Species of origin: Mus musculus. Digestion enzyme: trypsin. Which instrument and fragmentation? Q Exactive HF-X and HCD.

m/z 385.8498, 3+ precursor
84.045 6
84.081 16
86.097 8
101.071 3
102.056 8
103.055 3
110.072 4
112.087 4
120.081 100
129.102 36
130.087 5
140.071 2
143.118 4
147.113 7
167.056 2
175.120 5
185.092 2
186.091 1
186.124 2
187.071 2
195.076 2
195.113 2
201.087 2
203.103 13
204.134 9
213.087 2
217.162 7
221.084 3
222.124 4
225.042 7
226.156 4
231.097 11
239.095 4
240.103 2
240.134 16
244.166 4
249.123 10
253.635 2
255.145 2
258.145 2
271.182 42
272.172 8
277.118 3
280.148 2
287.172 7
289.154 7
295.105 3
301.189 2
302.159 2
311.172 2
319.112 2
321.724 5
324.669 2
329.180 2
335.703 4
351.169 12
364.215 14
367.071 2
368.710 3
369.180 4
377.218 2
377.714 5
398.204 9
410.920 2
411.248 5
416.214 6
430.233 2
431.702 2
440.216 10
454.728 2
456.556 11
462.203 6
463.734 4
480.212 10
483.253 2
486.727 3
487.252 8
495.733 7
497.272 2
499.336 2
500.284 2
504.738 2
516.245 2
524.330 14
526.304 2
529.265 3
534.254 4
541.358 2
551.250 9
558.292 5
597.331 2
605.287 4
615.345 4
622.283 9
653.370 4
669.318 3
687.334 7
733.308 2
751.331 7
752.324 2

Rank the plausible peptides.
FEKEAAEM(ox)GK (high, 99%)

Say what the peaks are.
147.113 is y1, 204.134 is y2, 351.169 is y3, 480.212 is y4, 551.250 is y5, 622.283 is y6, 751.331 is y7, 440.216 is y8++, 504.738 is y9++, 277.118 is b2, 534.254 is b4, 605.287 is b5, 129.102 is y1-H2O, 130.087 is y1-NH3, 186.124 is y2-H2O, 287.172 is y3-CH4SO, 416.214 is y4-CH4SO, 462.203 is y4-H2O, 487.252 is y5-CH4SO, 558.292 is y6-CH4SO, 687.334 is y7-CH4SO, 431.702 is y8-NH3++, 495.733 is y9-H2O++, 516.245 is b4-H2O, 249.123 is a2, 377.218 is a3, 311.172 is internal-KEA-H2O, 329.180 is internal-KEA, 84.045 is imm E-H2O, 84.081 is imm K-NH3, 102.056 is imm E, 120.081 is imm F

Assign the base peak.
m/z 120.081 is identified as imm F, representing the immonium ion of phenylalanine.

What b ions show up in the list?
b2, b4 and b5.